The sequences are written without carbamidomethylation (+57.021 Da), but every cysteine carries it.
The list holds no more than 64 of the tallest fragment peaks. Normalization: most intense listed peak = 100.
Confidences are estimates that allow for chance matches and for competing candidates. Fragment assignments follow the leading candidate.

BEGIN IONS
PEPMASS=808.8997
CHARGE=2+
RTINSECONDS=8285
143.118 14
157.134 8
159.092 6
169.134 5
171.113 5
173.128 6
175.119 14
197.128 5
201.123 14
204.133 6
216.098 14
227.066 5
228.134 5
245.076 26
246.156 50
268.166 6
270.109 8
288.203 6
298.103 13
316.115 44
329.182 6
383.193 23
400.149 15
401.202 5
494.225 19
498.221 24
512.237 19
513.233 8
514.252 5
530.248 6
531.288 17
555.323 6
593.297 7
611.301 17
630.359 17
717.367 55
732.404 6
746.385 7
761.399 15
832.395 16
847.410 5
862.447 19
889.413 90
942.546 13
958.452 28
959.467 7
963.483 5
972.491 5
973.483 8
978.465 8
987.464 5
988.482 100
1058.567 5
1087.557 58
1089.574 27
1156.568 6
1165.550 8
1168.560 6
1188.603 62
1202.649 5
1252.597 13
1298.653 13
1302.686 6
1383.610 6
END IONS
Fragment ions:
143.12  internal LG-CO
159.09  immonium W
171.11  internal LG
173.13  internal TV-CO
175.12  y1
201.12  internal TV
227.07  b2-H2O
245.08  b2
246.16  y2
298.10  b3-H2O
316.12  b3
401.20  internal DALT
512.24  b5-H2O
530.25  b5
531.29  y5
611.30  b6-H2O
717.37  y6
832.40  y7
889.41  y8
988.48  y9
1087.56  y10
1188.60  y11
Likeliest peptide: EDALTVVGDWLGDAR
Reliability: near certain
Precursor mass error: +0.4 ppm | Cleavages seen: 11 of 14 | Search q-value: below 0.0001 | Neutral mass: 1615.785 Da

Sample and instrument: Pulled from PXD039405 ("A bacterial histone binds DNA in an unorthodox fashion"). The sample: organism: Bdellovibrio bacteriovorus; material: cells; extract: whole cell extract; method: Q Exactive, HCD, 120 min gradient. Peptides were generated by digestion with trypsin. The technique used to fragment the peptides was HCD.